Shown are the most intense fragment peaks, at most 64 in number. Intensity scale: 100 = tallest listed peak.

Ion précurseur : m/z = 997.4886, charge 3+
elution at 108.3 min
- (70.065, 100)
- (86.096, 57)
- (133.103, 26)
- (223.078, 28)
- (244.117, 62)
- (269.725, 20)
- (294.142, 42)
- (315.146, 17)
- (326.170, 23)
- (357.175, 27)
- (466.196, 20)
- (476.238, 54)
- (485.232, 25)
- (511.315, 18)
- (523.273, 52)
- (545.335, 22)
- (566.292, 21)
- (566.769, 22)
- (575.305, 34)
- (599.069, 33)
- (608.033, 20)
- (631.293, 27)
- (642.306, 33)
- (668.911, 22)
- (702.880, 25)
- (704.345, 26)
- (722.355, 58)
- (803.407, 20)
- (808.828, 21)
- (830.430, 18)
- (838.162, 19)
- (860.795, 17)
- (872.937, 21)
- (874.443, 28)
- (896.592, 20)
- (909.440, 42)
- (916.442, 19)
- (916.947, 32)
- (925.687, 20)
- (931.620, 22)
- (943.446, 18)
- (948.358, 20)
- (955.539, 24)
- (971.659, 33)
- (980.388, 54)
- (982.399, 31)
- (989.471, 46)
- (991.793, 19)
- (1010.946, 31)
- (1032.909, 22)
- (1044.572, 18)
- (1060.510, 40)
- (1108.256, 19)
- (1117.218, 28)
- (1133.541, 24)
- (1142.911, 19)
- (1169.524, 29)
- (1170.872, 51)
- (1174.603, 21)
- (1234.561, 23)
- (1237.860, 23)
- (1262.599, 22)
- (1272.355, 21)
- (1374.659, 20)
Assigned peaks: {"y4": 476.238, "y5 +V": 575.305, "y6 +E": 704.345, "y7 +V": 803.407, "y8 +A": 874.443, "y9 +D": 989.471, "y10 +A": 1060.510, "b6": 642.306, "b12": 1374.659, "EQV internal": 357.175, "imm(P)": 70.065, "imm(L/I)": 86.096}
Candidates, best first:
1. TPEQVSVDYIELSLNELADAVEVVDDK: 90%
Elemental formula: C130H208N30O50
Monoisotopic mass: 2989.4656 Da
Protein: Periplasmic chaperone PpiD (MEALZ_3044, G4T2I1)
Measured neutral mass: 2989.444 Da

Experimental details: The sample was prepared from Methylotuvimicrobium alcaliphilum 20Z. The sample: material: cells; medium: Pi medium with methane. Digestion of the proteins employed trypsin. Acquisition was done on 6550 iFunnel Q-TOF LC/MS.